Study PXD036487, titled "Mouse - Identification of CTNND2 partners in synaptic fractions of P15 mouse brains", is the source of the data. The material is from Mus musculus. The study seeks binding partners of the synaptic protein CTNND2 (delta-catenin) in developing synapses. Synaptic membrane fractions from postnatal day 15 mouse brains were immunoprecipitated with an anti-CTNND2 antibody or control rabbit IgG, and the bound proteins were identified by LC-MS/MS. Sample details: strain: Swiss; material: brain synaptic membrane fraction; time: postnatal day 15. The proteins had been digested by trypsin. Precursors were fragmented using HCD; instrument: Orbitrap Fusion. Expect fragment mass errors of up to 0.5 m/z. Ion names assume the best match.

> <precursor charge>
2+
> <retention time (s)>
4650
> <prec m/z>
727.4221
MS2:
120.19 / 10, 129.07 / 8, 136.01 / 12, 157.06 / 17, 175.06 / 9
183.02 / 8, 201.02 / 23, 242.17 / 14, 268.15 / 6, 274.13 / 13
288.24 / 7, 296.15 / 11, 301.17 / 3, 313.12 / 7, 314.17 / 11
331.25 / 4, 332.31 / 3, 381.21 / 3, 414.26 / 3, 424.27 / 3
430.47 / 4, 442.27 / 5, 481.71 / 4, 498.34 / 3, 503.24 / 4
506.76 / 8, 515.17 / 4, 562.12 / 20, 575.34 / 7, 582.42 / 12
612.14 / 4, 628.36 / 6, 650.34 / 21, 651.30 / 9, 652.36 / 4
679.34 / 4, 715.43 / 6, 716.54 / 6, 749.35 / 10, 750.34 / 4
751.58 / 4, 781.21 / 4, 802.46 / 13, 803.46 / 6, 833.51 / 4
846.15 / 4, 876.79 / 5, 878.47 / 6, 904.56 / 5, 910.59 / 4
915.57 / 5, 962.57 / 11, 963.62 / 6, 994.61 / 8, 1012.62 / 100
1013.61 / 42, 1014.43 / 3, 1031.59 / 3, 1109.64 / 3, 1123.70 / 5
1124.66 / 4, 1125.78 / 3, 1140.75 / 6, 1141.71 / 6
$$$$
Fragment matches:
175.06 → y1
288.24 → y2
628.36 → y5
715.43 → y6
802.46 → y7
915.57 → y8
1012.62 → y9
506.76 → y9^2+
1140.75 → y10
201.02 → b2
314.17 → b3
442.27 → b4
652.36 → b6
157.06 → y1-H2O
498.34 → y4-NH3
994.61 → y9-H2O
1123.70 → y10-NH3
562.12 → y10-H2O^2+
183.02 → b2-H2O
296.15 → b3-H2O
424.27 → b4-H2O
414.26 → a4
803.46 → y7 isotope
1013.61 → y9 isotope
1124.66 → y10-NH3 isotope
Possible peptides:
- EALQPLSSLQVLR: almost certain
PTMs: none
Calculated monoisotopic mass: 1452.8300 Da
Explained intensity: 58%
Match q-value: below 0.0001
Source protein: Leucine-rich repeat-containing protein 24 (Lrrc24, Q8BHA1)
Residues: 196-208